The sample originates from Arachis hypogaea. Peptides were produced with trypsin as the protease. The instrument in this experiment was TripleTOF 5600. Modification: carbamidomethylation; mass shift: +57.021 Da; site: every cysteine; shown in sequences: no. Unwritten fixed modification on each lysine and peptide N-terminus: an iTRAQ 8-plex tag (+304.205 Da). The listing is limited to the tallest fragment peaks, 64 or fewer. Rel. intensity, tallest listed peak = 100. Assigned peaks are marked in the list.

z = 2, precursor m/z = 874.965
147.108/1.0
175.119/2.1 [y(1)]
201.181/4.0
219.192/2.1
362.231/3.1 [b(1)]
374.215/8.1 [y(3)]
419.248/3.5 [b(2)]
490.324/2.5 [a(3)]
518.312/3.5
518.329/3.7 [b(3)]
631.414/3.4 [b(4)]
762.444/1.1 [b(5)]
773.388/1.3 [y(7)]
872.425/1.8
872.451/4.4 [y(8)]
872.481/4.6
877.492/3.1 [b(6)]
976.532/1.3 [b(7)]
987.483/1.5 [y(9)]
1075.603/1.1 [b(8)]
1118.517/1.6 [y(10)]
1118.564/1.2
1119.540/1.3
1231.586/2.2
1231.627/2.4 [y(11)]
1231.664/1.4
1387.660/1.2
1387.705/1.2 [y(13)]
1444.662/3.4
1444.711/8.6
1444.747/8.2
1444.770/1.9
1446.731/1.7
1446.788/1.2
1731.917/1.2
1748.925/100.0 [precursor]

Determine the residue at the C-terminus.
R = arginine.

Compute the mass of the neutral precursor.
1747.915 Da, calculated as (m/z − 1.00728) × 2.

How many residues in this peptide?
Its length is 14 residues.

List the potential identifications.
GGVIMDVVNADQAR
Estimated confidence: 99%
Alternatives: none in contention

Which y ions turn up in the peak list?
y1, y3, y7, y8, y9, y10, y11 and y13.

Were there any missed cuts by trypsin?
No missed cleavages.

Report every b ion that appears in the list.
b1, b2, b3, b4, b5, b6, b7 and b8.

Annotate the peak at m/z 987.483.
The peak at m/z 987.483 is the ion y(9), which here means the last 9 residues (DVVNADQAR), charge 1+.